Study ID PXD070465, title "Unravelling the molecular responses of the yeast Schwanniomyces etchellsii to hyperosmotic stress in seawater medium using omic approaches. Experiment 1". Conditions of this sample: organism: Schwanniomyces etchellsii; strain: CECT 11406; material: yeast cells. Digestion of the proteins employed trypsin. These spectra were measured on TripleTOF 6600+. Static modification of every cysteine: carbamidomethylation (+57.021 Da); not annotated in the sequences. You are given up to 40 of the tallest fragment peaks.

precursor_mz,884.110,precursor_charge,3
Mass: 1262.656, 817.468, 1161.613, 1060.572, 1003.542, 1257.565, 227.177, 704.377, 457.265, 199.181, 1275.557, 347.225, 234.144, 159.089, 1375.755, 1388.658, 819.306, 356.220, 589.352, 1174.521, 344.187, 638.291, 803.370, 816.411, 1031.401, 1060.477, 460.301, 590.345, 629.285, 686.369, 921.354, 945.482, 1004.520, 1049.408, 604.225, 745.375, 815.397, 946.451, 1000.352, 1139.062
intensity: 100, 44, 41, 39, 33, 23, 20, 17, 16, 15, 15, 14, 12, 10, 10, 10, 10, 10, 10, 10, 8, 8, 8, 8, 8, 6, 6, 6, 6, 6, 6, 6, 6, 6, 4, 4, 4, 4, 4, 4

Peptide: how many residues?
23 residues long.

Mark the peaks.
* 234.144 = y2
* 347.225 = y3
* 589.352 = y5
* 704.377 = y6
* 817.468 = y7
* 1003.542 = y8
* 1060.572 = y9
* 1161.613 = y10
* 1262.656 = y11
* 1375.755 = y12
* 227.177 = b2
* 356.220 = b3
* 457.265 = b4
* 816.411 = b7
* 1060.477 = b9
* 1174.521 = b10
* 1275.557 = b11
* 1388.658 = b12
* 686.369 = y6-H2O
* 344.187 = y6-NH3^2
* 1139.062 = y20-H2O^2
* 1257.565 = b11-H2O
* 199.181 = a2
* 604.225 = PDFED internal

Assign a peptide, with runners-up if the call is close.
  LLETPDFEDNTITTGWLDELISK [0.99]

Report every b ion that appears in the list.
b2, b3, b4, b7, b9, b10, b11 and b12.